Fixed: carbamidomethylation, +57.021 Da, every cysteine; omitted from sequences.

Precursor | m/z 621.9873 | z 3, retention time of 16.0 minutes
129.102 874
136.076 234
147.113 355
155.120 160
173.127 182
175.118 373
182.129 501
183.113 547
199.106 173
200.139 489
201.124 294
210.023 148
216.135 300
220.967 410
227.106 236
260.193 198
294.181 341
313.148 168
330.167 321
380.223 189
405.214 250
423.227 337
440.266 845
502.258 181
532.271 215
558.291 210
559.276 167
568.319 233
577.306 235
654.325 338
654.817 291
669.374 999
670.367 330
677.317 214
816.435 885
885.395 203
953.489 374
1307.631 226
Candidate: QVNSKPEQHFTQPPAR
P(correct): 90%
Modified residues: none
Calculated mass: 1862.9387 Da
Precursor error: +0.7 ppm
Share of listed intensity explained: 43%
Backbone bonds with an ion: 7 of 15
Source protein: DNA topoisomerase 1 (topA, A0A0H2ZPV8)
Protein positions: 447-462
Precursor neutral mass: 1862.940 Da
Stretches of unproven order: Q1-K5, P6-Q8, P13-A15
Ion assignments: 669.374 -> y(6); 816.435 -> y(7); 440.266 -> y(4); 200.139 -> a(2); 953.489 -> y(8); 175.118 -> y(1); 654.325 -> y(11) 2+; 423.227 -> y(4)-NH3; 216.135 -> SK internal; 568.319 -> y(5); 1307.631 -> y(11); 532.271 -> y(9)-H2O 2+

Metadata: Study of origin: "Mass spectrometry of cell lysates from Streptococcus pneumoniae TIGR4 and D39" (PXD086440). Organisms in this study: Streptococcus pneumoniae TIGR4 and Streptococcus pneumoniae D39. Recorded for this sample: strain: TIGR4; genotype: wild type; material: cell lysate; extract: size-exclusion fractions 4-5, >10 kDa, SDS-PAGE band. Proteins were proteolysed with trypsin. The instrument was Q Exactive HF.